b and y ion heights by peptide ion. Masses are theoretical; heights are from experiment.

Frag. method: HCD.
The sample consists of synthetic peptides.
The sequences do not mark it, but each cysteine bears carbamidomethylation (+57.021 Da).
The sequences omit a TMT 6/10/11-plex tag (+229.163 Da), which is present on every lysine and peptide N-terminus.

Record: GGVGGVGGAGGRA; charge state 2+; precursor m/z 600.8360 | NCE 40
287.19 18 b1
344.21 41 b2
443.28 46 b3
500.30 31 b4
545.28 23 y7
556.31 54 b12++
557.32 100 b5
656.39 60 b6
701.37 16 y9
713.41 49 b7
758.39 63 y10
770.44 90 b8
841.47 40 b9
857.46 17 y11
898.49 27 b10
914.48 20 y12

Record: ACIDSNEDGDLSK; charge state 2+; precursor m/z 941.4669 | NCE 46
301.21 95 b1
376.28 37 y1
432.24 1 y6++
461.24 100 b2
463.31 31 y2
574.32 13 b3
576.39 27 y3
689.35 62 b4
691.42 2 y4
748.44 12 y5
776.38 8 b5
863.47 3 y6
890.42 8 b6
1019.47 3 b7
1134.49 3 b8
1306.54 3 b10

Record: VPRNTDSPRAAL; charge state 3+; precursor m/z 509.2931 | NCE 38
132.10 16 y1
203.14 9 y2
264.17 2 y5++
291.70 21 b3++
329.24 42 b1
348.72 5 b4++
399.25 3 b5++
456.76 100 b6++
500.27 33 b7++
527.33 17 y5
548.80 3 b8++
599.32 15 y11++
614.36 49 y6
729.39 9 y7
830.44 4 y8
944.48 5 y9

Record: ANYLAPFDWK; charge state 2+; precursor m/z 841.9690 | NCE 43
301.21 46 b1
376.28 53 y1
415.25 90 b2
562.36 90 y2
578.31 100 b3
677.38 13 y3
691.40 69 b4
762.43 36 b5
824.45 5 y4
859.49 2 b6
921.50 36 y5
992.54 10 y6
1105.62 2 y7
1121.58 5 b8
1268.69 1 y8
1382.73 1 y9

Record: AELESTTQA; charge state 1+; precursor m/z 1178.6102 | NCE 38
218.11 2 y2
301.21 35 b1
430.25 100 b2
543.33 40 b3
672.38 62 b4
759.41 30 b5
860.46 10 b6
961.50 5 b7
1089.56 4 b8